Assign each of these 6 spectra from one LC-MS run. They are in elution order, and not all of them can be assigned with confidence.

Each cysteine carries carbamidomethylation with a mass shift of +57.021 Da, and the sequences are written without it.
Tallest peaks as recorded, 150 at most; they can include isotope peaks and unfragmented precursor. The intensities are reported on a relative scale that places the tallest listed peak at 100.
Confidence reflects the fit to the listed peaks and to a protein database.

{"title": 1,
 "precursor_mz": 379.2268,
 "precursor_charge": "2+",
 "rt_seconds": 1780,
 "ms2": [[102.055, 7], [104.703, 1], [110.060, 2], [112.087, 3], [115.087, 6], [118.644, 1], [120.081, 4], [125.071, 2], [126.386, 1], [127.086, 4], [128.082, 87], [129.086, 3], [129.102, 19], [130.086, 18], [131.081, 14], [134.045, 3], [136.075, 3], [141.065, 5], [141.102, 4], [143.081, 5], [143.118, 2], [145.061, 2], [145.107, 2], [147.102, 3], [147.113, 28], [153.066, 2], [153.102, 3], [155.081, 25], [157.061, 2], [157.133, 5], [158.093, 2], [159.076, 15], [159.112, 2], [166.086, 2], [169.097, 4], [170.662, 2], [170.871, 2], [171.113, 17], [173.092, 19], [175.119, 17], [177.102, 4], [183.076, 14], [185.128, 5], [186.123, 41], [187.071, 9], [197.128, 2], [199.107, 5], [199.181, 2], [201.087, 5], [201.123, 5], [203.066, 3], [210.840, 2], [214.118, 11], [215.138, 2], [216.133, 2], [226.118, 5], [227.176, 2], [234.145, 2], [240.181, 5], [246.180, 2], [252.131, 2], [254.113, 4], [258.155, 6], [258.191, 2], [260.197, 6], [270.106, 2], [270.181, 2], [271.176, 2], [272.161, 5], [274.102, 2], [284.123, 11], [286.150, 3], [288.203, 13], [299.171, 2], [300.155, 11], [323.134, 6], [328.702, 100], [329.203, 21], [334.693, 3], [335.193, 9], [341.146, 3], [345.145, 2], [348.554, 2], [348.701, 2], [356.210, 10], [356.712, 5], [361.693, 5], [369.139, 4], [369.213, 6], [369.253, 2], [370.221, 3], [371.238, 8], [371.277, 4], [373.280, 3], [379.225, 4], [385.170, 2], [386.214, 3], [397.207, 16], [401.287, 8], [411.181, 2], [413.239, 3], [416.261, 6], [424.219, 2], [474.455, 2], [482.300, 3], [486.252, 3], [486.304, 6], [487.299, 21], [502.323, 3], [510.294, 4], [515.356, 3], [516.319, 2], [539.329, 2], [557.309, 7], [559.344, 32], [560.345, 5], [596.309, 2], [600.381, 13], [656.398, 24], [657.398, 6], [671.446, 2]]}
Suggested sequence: TPGEILK
How sure: 0.95
Matched intensity: 38%
Cleavages seen: 6 of 6
Measured neutral mass: 756.439 Da
Labelled peaks: 102.055 imm. E; 129.102 y1-H2O; 130.086 y1-NH3; 147.113 y1; 171.113 a2; 199.107 b2; 260.197 y2; 284.123 int. PGE; 300.155 int. GEI; 328.702 y6^2+; 329.203 y6^2+ isotope; 370.221 prec-H2O^2+; 373.280 y3; 379.225 prec^2+; 385.170 b4; 397.207 int. PGEI; 413.239 int. GEIL; 502.323 y4; 510.294 int. PGEIL; 559.344 y5; 560.345 y5 isotope; 656.398 y6; 657.398 y6 isotope

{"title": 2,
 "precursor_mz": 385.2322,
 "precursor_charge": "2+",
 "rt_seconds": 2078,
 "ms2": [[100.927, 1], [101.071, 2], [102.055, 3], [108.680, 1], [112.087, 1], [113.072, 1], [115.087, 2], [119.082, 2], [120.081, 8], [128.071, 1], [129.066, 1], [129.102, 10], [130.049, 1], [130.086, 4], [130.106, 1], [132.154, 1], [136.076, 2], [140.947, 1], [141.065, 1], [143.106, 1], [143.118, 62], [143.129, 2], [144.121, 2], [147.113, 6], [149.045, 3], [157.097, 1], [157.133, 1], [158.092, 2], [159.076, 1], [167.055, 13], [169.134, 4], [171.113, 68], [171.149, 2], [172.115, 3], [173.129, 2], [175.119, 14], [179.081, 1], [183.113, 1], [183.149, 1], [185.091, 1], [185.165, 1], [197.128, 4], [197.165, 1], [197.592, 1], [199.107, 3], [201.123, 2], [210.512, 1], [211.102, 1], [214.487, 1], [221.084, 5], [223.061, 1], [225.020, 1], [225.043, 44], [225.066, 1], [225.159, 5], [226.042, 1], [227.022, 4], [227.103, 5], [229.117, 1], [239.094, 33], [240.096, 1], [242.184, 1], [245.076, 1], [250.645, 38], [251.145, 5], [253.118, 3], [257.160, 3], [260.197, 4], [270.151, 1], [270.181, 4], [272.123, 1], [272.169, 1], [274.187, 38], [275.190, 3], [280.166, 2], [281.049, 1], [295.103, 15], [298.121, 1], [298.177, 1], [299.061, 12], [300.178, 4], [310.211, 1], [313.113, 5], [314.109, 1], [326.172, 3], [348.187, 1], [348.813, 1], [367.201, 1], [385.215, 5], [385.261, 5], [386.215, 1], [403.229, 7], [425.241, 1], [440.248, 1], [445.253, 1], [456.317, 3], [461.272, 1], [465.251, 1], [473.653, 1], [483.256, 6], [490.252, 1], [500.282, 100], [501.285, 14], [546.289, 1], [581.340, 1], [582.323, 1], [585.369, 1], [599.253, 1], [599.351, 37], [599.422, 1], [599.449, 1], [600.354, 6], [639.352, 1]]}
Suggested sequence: AVVPEVR
How sure: 0.75
Other contenders: something else - 0.25
Measured neutral mass: 768.450 Da
Labelled peaks: 102.055 imm. E; 112.087 imm. R-NH3; 143.118 a2; 144.121 a2 isotope; 158.092 y1-NH3; 169.134 int. VP-CO; 171.113 b2; 172.115 b2 isotope; 175.119 y1; 197.128 int. VP; 199.107 int. PE-CO; 201.123 int. EV-CO; 227.103 int. PE; 229.117 int. EV; 242.184 a3; 250.645 y4^2+; 251.145 y4^2+ isotope; 257.160 y2-NH3; 270.181 b3; 274.187 y2; 275.190 y2 isotope; 300.178 y5^2+; 326.172 int. VPE; 403.229 y3; 425.241 int. VVPE; 483.256 y4-NH3; 500.282 y4; 501.285 y4 isotope; 581.340 y5-H2O; 582.323 y5-NH3; 599.351 y5; 600.354 y5 isotope

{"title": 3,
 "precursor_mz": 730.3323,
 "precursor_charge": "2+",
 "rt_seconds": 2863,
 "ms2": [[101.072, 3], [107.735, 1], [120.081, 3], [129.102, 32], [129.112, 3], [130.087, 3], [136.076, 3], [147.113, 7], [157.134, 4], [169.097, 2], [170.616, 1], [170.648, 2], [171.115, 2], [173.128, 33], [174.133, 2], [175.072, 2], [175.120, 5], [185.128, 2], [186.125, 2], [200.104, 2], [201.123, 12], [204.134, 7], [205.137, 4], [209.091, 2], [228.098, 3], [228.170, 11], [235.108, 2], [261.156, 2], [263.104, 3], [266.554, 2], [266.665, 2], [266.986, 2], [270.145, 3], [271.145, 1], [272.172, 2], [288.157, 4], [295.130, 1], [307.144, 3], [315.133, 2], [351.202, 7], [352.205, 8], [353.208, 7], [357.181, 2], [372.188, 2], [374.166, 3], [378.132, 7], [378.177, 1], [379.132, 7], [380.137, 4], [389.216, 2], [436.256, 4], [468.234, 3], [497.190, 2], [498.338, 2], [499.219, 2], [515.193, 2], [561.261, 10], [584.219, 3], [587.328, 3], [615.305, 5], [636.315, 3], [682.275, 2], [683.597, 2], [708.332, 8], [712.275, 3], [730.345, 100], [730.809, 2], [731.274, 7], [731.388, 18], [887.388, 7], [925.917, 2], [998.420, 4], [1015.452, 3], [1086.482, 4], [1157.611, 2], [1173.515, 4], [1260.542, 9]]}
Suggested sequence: not identified
Measured neutral mass: 1458.650 Da

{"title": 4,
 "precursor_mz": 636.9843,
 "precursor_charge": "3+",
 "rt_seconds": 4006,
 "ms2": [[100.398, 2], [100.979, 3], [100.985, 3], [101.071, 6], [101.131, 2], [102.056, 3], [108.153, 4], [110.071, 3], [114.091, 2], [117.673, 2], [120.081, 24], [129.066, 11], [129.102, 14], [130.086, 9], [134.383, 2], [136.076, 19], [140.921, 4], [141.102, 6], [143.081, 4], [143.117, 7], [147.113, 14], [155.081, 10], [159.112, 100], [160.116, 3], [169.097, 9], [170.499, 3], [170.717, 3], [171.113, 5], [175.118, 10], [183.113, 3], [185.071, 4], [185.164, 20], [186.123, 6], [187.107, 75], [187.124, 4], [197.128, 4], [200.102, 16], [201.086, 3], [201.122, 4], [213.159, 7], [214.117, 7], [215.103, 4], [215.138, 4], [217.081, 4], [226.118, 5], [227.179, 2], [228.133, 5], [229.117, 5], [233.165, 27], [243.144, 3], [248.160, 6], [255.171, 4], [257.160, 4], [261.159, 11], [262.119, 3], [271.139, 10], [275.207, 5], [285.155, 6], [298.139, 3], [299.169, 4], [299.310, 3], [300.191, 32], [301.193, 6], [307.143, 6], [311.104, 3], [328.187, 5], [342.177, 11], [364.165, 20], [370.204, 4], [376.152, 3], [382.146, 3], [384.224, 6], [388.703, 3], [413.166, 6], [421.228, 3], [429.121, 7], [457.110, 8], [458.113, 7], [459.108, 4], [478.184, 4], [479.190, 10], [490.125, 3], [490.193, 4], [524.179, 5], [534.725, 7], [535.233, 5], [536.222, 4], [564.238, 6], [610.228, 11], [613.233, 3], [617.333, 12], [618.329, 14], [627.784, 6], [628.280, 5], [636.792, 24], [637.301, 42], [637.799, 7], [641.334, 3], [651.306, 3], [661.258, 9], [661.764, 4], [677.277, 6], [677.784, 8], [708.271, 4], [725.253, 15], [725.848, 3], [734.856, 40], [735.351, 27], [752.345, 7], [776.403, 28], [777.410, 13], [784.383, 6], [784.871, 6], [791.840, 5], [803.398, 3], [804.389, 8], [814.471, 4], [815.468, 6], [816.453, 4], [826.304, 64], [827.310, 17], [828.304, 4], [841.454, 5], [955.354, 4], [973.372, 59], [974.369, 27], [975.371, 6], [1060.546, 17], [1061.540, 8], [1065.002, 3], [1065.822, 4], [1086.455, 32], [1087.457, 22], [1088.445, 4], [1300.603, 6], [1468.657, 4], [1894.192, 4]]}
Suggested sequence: none found
Measured neutral mass: 1907.931 Da

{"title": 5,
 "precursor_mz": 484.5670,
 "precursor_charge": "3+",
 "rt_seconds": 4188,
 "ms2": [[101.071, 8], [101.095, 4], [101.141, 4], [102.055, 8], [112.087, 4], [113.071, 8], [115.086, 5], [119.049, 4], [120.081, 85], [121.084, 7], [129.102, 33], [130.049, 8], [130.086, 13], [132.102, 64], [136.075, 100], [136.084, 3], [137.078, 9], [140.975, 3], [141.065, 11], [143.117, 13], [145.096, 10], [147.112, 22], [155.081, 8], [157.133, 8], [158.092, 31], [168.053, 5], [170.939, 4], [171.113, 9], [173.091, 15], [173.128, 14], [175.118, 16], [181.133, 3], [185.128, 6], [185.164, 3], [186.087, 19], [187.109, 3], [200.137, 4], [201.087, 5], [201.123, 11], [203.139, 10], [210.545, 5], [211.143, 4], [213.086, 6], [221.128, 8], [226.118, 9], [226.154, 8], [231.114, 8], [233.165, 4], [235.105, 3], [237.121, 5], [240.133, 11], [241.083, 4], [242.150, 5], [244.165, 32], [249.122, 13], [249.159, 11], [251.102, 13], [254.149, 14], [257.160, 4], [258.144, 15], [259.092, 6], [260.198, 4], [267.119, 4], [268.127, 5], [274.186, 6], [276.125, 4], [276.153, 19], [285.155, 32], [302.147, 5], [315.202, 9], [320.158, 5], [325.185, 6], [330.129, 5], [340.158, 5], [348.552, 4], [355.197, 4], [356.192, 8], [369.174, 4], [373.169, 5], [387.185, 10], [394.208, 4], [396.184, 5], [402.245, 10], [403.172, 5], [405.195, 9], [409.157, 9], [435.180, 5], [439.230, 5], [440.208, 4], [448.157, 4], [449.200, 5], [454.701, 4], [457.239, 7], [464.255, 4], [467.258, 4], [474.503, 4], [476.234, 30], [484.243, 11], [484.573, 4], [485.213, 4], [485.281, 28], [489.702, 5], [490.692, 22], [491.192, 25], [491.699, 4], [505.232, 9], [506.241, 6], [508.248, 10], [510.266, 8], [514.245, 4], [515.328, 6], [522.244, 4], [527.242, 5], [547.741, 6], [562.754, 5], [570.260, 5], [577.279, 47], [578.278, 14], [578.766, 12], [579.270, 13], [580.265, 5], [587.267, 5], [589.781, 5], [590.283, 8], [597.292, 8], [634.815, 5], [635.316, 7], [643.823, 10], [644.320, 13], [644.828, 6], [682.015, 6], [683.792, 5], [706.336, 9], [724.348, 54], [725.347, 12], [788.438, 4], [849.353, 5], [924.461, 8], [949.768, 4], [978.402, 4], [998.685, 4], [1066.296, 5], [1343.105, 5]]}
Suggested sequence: unknown
Measured neutral mass: 1450.679 Da
Some peaks fit a peptide that may have been co-isolated: NAVATASIFTAEEK/3 at m/z 484.58, with 147.112 y1; 186.087 b2; 276.153 y2; 285.155 b3; 356.192 b4; 405.195 y3; 457.239 b5; 476.234 y4; 577.279 y5; 724.348 y6; 924.461 y8

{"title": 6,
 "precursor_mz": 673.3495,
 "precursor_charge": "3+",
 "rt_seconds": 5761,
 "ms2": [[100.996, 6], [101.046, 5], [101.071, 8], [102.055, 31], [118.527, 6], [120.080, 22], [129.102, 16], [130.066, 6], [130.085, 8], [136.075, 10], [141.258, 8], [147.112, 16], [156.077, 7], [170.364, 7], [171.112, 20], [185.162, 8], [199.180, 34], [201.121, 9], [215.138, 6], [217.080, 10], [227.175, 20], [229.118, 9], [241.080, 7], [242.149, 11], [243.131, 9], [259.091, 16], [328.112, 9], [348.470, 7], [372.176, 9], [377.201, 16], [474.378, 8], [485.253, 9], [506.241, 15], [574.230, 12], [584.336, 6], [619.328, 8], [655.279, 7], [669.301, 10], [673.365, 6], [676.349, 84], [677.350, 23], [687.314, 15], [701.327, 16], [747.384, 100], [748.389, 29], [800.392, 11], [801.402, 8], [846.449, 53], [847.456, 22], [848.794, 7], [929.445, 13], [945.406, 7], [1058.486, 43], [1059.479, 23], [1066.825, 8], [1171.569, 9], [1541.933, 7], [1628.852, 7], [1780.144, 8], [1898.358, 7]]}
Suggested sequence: no confident match
Measured neutral mass: 2017.027 Da
Some peaks fit a peptide that may have been co-isolated: LLEESEVEEIVAGIETEK/3 at m/z 673.01, with 147.112 y1; 227.175 b2; 377.201 y3; 619.328 y5; 676.349 y6; 747.384 y7; 929.445 b8; 1058.486 b9; 1171.569 b10

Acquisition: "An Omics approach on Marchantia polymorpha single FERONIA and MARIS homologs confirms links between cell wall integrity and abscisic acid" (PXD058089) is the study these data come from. The analysed material came from Marchantia polymorpha. The proteins had been digested by trypsin. Fragmentation: HCD; instrument: Q Exactive Plus.